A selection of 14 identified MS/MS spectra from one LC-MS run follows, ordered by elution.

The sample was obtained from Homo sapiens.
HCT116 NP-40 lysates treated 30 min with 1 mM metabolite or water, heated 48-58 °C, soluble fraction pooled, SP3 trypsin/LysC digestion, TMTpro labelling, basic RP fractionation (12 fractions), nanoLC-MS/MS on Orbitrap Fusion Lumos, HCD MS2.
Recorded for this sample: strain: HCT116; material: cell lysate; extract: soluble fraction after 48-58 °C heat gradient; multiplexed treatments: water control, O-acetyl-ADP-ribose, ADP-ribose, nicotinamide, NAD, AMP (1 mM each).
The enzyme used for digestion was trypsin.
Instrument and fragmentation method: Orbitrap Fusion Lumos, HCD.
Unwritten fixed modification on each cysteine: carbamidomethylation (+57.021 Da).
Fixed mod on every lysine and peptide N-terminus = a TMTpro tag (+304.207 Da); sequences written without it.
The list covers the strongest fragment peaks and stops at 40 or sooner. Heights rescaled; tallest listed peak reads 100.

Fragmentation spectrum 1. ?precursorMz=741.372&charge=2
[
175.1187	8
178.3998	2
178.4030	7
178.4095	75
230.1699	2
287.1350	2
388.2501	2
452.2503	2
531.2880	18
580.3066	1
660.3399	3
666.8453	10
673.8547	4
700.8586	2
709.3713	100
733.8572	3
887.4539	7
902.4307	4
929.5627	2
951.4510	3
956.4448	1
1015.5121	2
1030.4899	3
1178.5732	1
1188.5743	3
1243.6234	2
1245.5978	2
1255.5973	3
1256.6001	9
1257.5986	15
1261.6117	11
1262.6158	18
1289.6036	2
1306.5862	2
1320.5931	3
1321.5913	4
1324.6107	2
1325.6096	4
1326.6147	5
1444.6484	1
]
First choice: M[+15.9949]QANADQVER
Match confidence: 0.90
Fragment matches: 175.12 -> y1, 287.14 -> y2-NH3, 452.25 -> b1, 531.29 -> y4, 580.31 -> b2, 709.37 -> p-CH4SO++, 887.45 -> b6-CH4SO, 902.43 -> y8, 951.45 -> b6, 1015.51 -> b7-CH4SO, 1030.49 -> y9, 1178.57 -> b8, 1243.62 -> b9-CH4SO, 1289.60 -> b9-H2O

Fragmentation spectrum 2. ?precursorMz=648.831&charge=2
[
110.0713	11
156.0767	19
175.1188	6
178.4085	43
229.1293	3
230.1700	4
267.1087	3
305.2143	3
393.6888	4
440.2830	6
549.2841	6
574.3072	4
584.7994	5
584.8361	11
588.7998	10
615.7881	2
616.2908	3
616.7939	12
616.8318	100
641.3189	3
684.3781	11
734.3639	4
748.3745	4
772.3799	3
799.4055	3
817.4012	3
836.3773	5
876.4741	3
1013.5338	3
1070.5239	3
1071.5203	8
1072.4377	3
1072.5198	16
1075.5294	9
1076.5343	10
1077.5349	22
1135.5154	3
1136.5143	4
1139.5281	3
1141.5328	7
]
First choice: EDAGGM[+15.9949]IQR
Match confidence: 0.90
Fragment matches: 175.12 -> y1, 305.21 -> tag ion, 549.28 -> b2, 616.83 -> p-CH4SO++, 684.38 -> y7-CH4SO, 734.36 -> b5, 748.37 -> y7, 799.41 -> y8-CH4SO, 817.40 -> b6-CH4SO

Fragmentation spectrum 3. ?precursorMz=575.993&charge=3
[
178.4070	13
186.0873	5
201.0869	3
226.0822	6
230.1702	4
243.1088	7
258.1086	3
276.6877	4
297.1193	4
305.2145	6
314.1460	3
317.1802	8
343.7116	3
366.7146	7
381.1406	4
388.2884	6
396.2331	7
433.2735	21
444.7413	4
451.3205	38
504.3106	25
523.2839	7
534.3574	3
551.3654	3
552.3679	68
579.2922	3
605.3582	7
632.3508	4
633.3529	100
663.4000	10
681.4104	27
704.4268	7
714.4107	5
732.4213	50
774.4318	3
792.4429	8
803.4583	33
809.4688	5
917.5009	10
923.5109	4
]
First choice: QAEVANQETK
Match confidence: 0.99
Fragment matches: 186.09 -> int. AN, 201.09 -> int. AE, 243.11 -> int. NQ, 258.11 -> int. QE, 276.69 -> y2++, 305.21 -> tag ion, 314.15 -> int. ANQ, 396.23 -> y4-H2O++, 433.27 -> b1, 451.32 -> y1, 504.31 -> b2, 534.36 -> y2-H2O, 552.37 -> y2, 605.36 -> a3, 633.35 -> b3, 663.40 -> y3-H2O, 681.41 -> y3, 704.43 -> a4, 714.41 -> b4-H2O, 732.42 -> b4, 792.44 -> y4-NH3, 803.46 -> b5, 809.47 -> y4, 917.50 -> b6, 923.51 -> y5

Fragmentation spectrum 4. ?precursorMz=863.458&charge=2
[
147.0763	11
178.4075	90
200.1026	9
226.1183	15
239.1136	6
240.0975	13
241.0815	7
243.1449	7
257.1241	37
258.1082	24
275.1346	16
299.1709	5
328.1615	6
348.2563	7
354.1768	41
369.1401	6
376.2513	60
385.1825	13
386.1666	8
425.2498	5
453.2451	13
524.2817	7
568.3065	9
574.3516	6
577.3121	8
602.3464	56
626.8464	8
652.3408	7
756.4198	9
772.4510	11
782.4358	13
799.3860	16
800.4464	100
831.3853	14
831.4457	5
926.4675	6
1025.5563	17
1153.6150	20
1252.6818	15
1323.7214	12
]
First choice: APEPTPQQVAQQQ
Match confidence: 0.99
Fragment matches: 147.08 -> y1, 200.10 -> int. AQ, 226.12 -> int. PQ, 257.12 -> y2-H2O, 258.11 -> y2-NH3, 275.13 -> y2, 299.17 -> int. QVA, 328.16 -> int. AQQ, 348.26 -> a1, 354.18 -> int. PQQ, 376.25 -> b1, 385.18 -> y3-H2O, 386.17 -> y3-NH3, 453.25 -> int. PQQV, 524.28 -> int. PQQVA, 574.35 -> a3, 602.35 -> b3, 652.34 -> int. PQQVAQ, 772.45 -> a5, 782.44 -> b5-H2O, 800.45 -> b5, 926.47 -> y8, 1025.56 -> b7, 1153.62 -> b8, 1252.68 -> b9, 1323.72 -> b10

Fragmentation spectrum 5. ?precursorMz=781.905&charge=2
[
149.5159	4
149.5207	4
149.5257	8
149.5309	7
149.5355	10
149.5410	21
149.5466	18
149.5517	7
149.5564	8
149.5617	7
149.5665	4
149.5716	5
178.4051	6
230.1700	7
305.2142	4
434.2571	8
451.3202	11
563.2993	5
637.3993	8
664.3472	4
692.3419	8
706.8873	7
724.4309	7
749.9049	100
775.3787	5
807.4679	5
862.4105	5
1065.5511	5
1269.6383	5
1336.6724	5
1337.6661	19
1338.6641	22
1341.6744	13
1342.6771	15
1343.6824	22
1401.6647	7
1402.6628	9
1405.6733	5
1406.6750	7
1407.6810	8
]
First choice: EEEM[+15.9949]SWK
Match confidence: 0.90
Fragment matches: 305.21 -> tag ion, 434.26 -> b1, 451.32 -> y1, 563.30 -> b2, 637.40 -> y2, 664.35 -> a3, 692.34 -> b3, 724.43 -> y3, 749.90 -> p-CH4SO++, 775.38 -> b4-CH4SO, 807.47 -> y4-CH4SO, 862.41 -> b5-CH4SO, 1065.55 -> y6-CH4SO

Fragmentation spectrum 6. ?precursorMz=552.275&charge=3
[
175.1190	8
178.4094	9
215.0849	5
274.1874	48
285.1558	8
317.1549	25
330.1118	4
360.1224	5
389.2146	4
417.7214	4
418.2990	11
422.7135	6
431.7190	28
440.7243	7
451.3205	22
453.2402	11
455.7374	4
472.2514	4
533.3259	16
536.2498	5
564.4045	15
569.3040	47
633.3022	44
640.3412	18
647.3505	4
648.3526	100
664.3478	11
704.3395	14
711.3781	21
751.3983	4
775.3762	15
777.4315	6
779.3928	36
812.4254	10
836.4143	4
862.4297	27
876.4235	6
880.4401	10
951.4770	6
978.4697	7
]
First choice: IDDMTAAPM[+15.9949]DVR
Match confidence: 0.99
Fragment matches: 175.12 -> y1, 274.19 -> y2, 285.16 -> y5-CH4SO++, 317.15 -> y5++, 360.12 -> int. PM[+15.9949]D, 389.21 -> y3, 418.30 -> b1, 472.25 -> y4-CH4SO, 533.33 -> b2, 536.25 -> y4, 569.30 -> y5-CH4SO, 633.30 -> y5, 640.34 -> y6-CH4SO, 648.35 -> b3, 704.34 -> y6, 711.38 -> y7-CH4SO, 751.40 -> a4, 775.38 -> y7, 779.39 -> b4, 812.43 -> y8-CH4SO, 862.43 -> b5-H2O, 876.42 -> y8, 880.44 -> b5, 951.48 -> b6

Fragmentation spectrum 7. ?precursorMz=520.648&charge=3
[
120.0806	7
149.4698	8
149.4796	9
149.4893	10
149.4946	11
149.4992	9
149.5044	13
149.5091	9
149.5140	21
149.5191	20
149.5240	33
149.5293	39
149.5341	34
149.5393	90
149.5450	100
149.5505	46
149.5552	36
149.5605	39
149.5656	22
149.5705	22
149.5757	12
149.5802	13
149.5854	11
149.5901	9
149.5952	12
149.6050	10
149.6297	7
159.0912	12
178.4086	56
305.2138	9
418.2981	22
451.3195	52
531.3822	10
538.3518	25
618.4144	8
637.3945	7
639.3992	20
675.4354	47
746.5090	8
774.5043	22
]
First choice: LISGVM[+15.9949]TSK
Match confidence: 0.99
Fragment matches: 305.21 -> tag ion, 418.30 -> b1, 451.32 -> y1, 531.38 -> b2, 538.35 -> y2, 618.41 -> b3, 639.40 -> y3, 675.44 -> b4, 746.51 -> a5, 774.50 -> b5

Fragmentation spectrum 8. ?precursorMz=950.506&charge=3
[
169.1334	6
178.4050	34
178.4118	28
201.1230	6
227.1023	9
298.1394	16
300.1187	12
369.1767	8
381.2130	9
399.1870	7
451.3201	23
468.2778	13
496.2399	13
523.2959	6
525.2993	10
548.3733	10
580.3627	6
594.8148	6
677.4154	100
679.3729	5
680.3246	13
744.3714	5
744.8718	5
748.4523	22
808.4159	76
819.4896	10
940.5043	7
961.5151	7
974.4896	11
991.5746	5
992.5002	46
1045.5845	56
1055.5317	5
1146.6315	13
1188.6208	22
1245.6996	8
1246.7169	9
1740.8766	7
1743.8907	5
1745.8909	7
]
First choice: YGPGEPSPVSETVVTPEAAPEK
Match confidence: 0.99
Fragment matches: 201.12 -> int. TV, 227.10 -> int. EP, 298.14 -> int. PEA, 369.18 -> int. PEAA, 381.21 -> int. PSPV, 399.19 -> int. TPEA, 451.32 -> y1, 468.28 -> b1, 523.30 -> y7++, 525.30 -> b2, 580.36 -> y2, 677.42 -> y3, 679.37 -> b4, 748.45 -> y4, 808.42 -> b5, 819.49 -> y5, 974.49 -> b7-H2O, 992.50 -> b7, 1045.58 -> y7, 1146.63 -> y8, 1188.62 -> b9, 1245.70 -> y9

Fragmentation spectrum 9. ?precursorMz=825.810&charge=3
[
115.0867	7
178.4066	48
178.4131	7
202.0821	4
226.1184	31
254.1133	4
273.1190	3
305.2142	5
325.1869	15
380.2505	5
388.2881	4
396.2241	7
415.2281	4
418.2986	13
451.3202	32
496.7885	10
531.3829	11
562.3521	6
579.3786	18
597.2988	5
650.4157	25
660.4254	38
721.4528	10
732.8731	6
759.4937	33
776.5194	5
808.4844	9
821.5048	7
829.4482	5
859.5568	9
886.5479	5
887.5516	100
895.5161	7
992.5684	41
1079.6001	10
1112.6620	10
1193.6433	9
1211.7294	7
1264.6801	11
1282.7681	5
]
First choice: LLEVQPQVANSPSSAAQK
Match confidence: 0.99
Fragment matches: 202.08 -> int. NS, 226.12 -> int. QP, 273.12 -> int. ANS, 305.21 -> tag ion, 325.19 -> int. VQP, 396.22 -> int. PQVA, 418.30 -> b1, 451.32 -> y1, 496.79 -> y7++, 531.38 -> b2, 562.35 -> y2-NH3, 579.38 -> y2, 597.30 -> int. PQVANS, 650.42 -> y3, 660.43 -> b3, 721.45 -> y4, 759.49 -> b4, 808.48 -> y5, 859.56 -> a5, 887.55 -> b5, 895.52 -> y6, 992.57 -> y7, 1079.60 -> y8, 1112.66 -> b7, 1193.64 -> y9, 1211.73 -> b8, 1264.68 -> y10, 1282.77 -> b9

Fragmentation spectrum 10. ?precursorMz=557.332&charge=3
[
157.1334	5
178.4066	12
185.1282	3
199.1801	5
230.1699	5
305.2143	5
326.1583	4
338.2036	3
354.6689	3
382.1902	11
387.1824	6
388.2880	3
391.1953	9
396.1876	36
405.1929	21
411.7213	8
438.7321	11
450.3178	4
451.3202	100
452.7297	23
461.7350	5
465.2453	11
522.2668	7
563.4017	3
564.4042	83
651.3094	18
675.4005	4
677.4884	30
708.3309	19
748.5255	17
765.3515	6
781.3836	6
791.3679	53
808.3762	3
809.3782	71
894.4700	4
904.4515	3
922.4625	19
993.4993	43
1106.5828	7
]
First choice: CGEGTLALLK
Match confidence: 0.99
Fragment matches: 157.13 -> int. LA-CO, 185.13 -> int. LA, 305.21 -> tag ion, 451.32 -> y1, 465.25 -> b1, 522.27 -> b2, 564.40 -> y2, 651.31 -> b3, 677.49 -> y3, 708.33 -> b4, 748.53 -> y4, 781.38 -> a5, 791.37 -> b5-H2O, 809.38 -> b5, 894.47 -> a6, 904.45 -> b6-H2O, 922.46 -> b6, 993.50 -> b7, 1106.58 -> b8

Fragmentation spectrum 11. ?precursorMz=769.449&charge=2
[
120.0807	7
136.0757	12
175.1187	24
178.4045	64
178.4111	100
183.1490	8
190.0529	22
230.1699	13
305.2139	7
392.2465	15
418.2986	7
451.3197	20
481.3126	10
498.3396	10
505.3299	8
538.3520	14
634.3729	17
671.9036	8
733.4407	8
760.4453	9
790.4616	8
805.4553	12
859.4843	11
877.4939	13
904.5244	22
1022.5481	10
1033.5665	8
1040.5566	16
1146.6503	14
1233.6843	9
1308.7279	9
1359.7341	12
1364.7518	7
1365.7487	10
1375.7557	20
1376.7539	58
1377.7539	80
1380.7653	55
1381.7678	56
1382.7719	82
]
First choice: SLEVGSYPILR
Match confidence: 0.99
Fragment matches: 136.08 -> imm Y, 175.12 -> y1, 305.21 -> tag ion, 392.25 -> b1, 481.31 -> y4-NH3, 498.34 -> y4, 505.33 -> b2, 634.37 -> b3, 733.44 -> b4, 760.45 -> p-H2O++, 790.46 -> b5, 805.46 -> y7, 859.48 -> b6-H2O, 877.49 -> b6, 904.52 -> y8, 1022.55 -> b7-H2O, 1033.57 -> y9, 1040.56 -> b7, 1146.65 -> y10

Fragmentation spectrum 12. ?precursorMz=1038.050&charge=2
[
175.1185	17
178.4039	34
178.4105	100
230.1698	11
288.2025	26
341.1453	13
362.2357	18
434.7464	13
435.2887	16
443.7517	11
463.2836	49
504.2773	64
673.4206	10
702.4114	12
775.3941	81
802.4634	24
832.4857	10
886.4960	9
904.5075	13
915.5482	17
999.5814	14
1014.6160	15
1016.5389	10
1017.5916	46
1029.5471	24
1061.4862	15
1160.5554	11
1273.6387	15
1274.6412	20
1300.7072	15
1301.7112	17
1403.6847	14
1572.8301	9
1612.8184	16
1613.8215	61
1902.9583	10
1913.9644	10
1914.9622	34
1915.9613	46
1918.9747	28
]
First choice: GTPLELVNGDGVDSEIR
Match confidence: 0.99
Fragment matches: 175.12 -> y1, 288.20 -> y2, 362.24 -> b1, 435.29 -> a2, 463.28 -> b2, 504.28 -> y4, 673.42 -> b4, 775.39 -> y7, 802.46 -> b5, 915.55 -> b6, 1014.62 -> b7, 1029.55 -> p-NH3++, 1061.49 -> y10, 1160.56 -> y11, 1273.64 -> y12, 1274.64 -> y12 M+1, 1300.71 -> b10, 1301.71 -> b10 M+1, 1612.82 -> y15

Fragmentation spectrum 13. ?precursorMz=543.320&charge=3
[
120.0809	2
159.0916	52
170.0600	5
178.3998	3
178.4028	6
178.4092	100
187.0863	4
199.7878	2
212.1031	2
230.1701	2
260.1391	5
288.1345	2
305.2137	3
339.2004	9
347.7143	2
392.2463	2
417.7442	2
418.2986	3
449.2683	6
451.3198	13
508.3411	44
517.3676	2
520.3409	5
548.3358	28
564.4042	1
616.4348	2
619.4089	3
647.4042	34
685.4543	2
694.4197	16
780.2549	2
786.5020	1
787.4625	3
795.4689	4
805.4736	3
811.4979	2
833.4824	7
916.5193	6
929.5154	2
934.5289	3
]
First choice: SGVVWTWGK
Match confidence: 0.99
Fragment matches: 159.09 -> imm W, 260.14 -> int. WT-CO, 288.13 -> int. WT, 305.21 -> tag ion, 339.20 -> y3-NH3++, 347.71 -> y3++, 392.25 -> b1, 449.27 -> b2, 451.32 -> y1, 508.34 -> y2, 520.34 -> a3, 548.34 -> b3, 619.41 -> a4, 647.40 -> b4, 694.42 -> y3, 795.47 -> y4, 833.48 -> b5, 916.52 -> b6-H2O, 934.53 -> b6

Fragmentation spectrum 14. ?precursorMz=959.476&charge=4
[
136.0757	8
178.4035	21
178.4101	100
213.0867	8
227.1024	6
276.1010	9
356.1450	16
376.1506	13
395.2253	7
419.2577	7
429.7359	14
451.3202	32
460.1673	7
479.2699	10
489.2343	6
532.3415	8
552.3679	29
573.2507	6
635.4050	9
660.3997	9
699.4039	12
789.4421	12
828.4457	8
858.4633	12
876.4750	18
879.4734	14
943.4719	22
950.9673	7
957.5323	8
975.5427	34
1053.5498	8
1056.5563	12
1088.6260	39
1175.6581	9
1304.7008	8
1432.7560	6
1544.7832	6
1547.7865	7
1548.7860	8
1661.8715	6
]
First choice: NLQESVLSEQDLM[+15.9949]QPEEPDYLLDEM[+15.9949]TK
Match confidence: 0.99
Fragment matches: 136.08 -> imm Y, 213.09 -> int. PD, 227.10 -> int. PE, 276.10 -> int. M[+15.9949]Q, 356.15 -> int. PEE, 376.15 -> int. DLM[+15.9949], 419.26 -> b1, 451.32 -> y1, 460.17 -> int. SEQD, 489.23 -> int. PDYL, 532.34 -> b2, 552.37 -> y2, 635.41 -> y3-CH4SO, 660.40 -> b3, 699.40 -> y3, 789.44 -> b4, 828.45 -> y4, 858.46 -> b5-H2O, 876.48 -> b5, 879.47 -> y5-CH4SO, 943.47 -> y5, 957.53 -> b6-H2O, 975.54 -> b6, 1056.56 -> y6, 1088.63 -> b7, 1175.66 -> b8, 1304.70 -> b9, 1432.76 -> b10, 1544.78 -> y10, 1547.79 -> b11, 1548.79 -> b11 M+1